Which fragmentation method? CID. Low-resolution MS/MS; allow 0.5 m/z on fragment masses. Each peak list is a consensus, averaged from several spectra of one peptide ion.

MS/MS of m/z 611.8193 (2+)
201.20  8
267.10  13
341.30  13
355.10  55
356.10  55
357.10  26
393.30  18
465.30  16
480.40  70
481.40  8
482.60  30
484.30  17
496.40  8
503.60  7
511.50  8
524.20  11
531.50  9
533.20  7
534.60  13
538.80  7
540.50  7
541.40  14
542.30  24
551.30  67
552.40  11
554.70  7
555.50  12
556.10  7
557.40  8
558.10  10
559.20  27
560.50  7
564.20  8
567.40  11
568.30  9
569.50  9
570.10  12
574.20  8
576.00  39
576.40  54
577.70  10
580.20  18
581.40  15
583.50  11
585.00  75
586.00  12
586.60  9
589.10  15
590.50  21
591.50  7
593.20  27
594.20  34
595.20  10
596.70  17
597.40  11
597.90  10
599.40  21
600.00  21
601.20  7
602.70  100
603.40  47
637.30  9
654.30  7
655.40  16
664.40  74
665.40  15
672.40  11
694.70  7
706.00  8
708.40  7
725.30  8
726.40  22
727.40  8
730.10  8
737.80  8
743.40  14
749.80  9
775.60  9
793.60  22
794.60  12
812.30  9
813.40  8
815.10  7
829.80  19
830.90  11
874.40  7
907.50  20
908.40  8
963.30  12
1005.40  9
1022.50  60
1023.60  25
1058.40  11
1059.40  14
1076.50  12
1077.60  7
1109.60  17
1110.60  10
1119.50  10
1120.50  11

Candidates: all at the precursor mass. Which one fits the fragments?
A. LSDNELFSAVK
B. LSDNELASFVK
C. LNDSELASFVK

(B)

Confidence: 0.99
Interpreted peaks: 201.20 b2; 393.30 y3; 480.40 y4; 481.40 y4 M+1; 551.30 y5; 552.40 y5 M+1; 555.50 y10²⁺; 559.20 b5; 602.70 prec-H2O²⁺; 654.30 b6-H2O; 664.40 y6; 665.40 y6 M+1; 672.40 b6; 725.30 b7-H2O; 743.40 b7; 812.30 b8-H2O; 907.50 y8; 908.40 y8 M+1; 1022.50 y9; 1023.60 y9 M+1; 1076.50 b10; 1077.60 b10 M+1; 1109.60 y10; 1110.60 y10 M+1